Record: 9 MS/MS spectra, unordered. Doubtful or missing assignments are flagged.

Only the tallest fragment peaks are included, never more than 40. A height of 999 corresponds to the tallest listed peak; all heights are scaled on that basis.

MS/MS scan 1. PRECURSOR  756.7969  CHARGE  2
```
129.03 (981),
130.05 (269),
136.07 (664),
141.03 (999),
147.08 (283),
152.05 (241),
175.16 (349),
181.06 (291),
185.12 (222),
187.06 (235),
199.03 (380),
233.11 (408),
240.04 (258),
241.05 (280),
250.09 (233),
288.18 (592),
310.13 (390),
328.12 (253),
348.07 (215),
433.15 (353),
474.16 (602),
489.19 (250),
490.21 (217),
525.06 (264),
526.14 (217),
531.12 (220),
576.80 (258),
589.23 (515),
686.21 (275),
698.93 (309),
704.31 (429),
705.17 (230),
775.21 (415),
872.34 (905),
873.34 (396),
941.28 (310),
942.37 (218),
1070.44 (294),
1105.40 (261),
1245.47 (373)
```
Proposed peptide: QSEES[Phospho]PADDGELR
P(correct): 0.99
Calculated monoisotopic mass: 1511.5777 Da | Precursor mass error: +1.0 ppm | Bond coverage: 6 of 12 | Protein match: Transcriptional regulator ATRX (Atrx, Q61687) | Organism: Mus musculus | Measured neutral mass: 1511.579 Da | Order taken from the database: Q1-S5, D9-E11
Matched peaks: {"175.16": "y(1)", "199.03": "b(2)-NH3", "288.18": "y(2)", "328.12": "b(3)-NH3", "474.16": "b(4) or y(4)", "589.23": "y(5)", "686.21": "y(6)-H2O", "704.31": "y(6)", "705.17": "y(6) 13C", "775.21": "y(7)", "872.34": "y(8)", "873.34": "y(8) 13C", "941.28": "b(9)-H3PO4", "942.37": "b(9)-H3PO4 13C", "1070.44": "y(10)-H3PO4"}

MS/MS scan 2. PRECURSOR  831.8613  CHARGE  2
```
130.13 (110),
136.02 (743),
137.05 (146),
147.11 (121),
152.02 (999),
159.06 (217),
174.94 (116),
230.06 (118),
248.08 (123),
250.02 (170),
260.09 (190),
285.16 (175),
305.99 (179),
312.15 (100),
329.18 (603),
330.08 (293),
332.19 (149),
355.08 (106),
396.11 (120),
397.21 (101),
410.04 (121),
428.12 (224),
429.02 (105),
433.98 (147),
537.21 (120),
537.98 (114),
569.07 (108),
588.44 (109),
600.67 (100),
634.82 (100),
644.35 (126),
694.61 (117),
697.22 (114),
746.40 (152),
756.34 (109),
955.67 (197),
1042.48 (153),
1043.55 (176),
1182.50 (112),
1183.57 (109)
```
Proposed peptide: unidentified
Measured neutral mass: 1661.708 Da

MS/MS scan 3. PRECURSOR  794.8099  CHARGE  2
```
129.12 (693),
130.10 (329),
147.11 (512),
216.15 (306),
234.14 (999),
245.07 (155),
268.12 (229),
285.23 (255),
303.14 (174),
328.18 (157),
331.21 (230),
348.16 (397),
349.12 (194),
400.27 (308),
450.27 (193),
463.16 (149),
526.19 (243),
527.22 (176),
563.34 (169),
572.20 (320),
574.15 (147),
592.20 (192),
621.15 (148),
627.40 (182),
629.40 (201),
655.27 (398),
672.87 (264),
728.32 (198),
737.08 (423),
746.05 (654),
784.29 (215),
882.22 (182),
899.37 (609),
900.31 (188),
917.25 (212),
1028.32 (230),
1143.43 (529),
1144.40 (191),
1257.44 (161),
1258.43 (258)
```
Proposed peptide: unassigned
Measured neutral mass: 1587.605 Da

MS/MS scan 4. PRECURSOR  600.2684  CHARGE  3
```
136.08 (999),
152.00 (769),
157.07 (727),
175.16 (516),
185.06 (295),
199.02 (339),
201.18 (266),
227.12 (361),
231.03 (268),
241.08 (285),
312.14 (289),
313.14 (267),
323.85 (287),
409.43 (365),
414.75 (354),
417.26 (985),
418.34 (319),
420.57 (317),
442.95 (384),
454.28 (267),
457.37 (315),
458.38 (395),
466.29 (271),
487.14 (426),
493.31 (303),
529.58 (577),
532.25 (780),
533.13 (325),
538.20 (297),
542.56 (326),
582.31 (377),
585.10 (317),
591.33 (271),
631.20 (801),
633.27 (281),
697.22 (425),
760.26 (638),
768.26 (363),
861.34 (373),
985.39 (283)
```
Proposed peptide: ALGS[Phospho]EGEAAATEVDLER with an M+1 precursor
P(correct): 0.70
Not ruled out: ALGSEGEAAAT[Phospho]EVDLER with an M+1 precursor, 0.30
Protein match: STE20-like serine/threonine-protein kinase (Slk, O54988) | Organism: Mus musculus | Measured neutral mass: 1797.783 Da (M+1 peak)
Matched peaks (best match): {"157.07": "a(2) or y(1)-H2O", "175.16": "y(1)", "185.06": "b(2)", "417.26": "y(3)", "418.34": "y(3) 13C", "532.25": "y(4)", "533.13": "y(4) 13C", "538.20": "b(5)", "585.10": "b(13)-H3PO4^2", "631.20": "y(5) or y(12)^2", "760.26": "y(6)", "861.34": "y(7)", "985.39": "y(9)-H2O"}

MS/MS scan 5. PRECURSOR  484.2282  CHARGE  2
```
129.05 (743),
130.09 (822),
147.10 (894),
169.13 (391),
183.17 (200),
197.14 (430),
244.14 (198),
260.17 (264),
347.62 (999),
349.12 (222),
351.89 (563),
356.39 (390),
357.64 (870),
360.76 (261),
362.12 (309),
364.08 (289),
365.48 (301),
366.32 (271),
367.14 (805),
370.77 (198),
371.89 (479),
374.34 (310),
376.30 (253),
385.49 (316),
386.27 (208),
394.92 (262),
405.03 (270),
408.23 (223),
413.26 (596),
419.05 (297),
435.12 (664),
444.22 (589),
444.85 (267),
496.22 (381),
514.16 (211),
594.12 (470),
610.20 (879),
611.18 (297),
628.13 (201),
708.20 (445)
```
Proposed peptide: no peptide assigned
Measured neutral mass: 966.442 Da

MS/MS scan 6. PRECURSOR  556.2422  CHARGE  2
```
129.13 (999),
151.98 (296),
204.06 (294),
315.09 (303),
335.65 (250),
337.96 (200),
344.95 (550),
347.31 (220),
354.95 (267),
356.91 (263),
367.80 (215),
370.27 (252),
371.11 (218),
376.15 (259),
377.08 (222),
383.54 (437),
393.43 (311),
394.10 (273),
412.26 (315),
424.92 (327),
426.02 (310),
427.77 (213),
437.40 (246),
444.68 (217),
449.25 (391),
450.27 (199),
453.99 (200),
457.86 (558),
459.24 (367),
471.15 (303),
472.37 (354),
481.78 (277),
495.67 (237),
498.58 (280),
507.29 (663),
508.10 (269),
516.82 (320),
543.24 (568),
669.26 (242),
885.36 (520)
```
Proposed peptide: unassigned
Measured neutral mass: 1110.470 Da

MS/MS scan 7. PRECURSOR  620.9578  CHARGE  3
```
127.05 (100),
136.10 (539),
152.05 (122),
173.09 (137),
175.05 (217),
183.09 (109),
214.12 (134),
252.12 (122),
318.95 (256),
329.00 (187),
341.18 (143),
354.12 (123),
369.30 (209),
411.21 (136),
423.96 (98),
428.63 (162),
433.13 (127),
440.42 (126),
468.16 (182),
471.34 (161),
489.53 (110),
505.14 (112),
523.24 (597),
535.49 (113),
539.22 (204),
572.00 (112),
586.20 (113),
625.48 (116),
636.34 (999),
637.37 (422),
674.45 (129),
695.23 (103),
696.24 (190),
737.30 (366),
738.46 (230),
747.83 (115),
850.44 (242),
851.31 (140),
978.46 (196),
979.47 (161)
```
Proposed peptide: no confident match
Measured neutral mass: 1859.852 Da

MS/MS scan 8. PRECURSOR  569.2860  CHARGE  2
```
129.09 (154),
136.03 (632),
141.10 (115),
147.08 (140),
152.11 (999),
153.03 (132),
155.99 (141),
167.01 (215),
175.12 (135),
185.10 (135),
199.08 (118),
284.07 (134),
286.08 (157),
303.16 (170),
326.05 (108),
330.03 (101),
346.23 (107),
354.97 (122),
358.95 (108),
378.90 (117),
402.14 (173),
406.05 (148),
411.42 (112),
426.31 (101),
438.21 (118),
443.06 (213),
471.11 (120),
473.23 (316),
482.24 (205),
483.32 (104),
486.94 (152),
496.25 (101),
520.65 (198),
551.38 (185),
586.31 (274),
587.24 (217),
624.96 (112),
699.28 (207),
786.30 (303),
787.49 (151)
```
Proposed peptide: SS[Phospho]PSILAVQR
P(correct): 0.70
Not ruled out: S[Phospho]SPSILAVQR, 0.20; SSPS[Phospho]ILAVQR, 0.10
Protein match: Chromodomain-helicase-DNA-binding protein 1 (Chd1, P40201) | Organism: Mus musculus | Measured neutral mass: 1136.557 Da
Matched peaks (best match): {"175.12": "y(1)", "286.08": "y(2)-NH3", "303.16": "y(2)", "402.14": "y(3)", "473.23": "y(4)", "586.31": "y(5)", "699.28": "y(6)", "786.30": "y(7)", "787.49": "y(7) 13C"}

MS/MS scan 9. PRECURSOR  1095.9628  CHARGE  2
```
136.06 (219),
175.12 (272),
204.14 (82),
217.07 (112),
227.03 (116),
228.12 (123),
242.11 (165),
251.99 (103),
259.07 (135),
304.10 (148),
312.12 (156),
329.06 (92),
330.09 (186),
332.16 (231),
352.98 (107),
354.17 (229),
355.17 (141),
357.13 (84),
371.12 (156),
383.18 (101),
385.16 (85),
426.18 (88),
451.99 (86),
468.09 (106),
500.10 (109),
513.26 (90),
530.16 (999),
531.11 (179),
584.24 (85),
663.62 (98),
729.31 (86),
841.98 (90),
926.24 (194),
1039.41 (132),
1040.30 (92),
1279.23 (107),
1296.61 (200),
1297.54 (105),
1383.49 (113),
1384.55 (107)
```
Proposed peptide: not identified
Measured neutral mass: 2189.911 Da

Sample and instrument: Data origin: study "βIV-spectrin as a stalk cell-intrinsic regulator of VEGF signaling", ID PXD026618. Species of origin: Mus musculus. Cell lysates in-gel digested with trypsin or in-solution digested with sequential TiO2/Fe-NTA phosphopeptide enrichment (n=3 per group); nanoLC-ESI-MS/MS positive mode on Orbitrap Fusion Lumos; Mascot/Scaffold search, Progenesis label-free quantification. Acquisition instrument: Orbitrap Fusion Lumos. Fragment masses are of low resolution, good to about 0.5 m/z.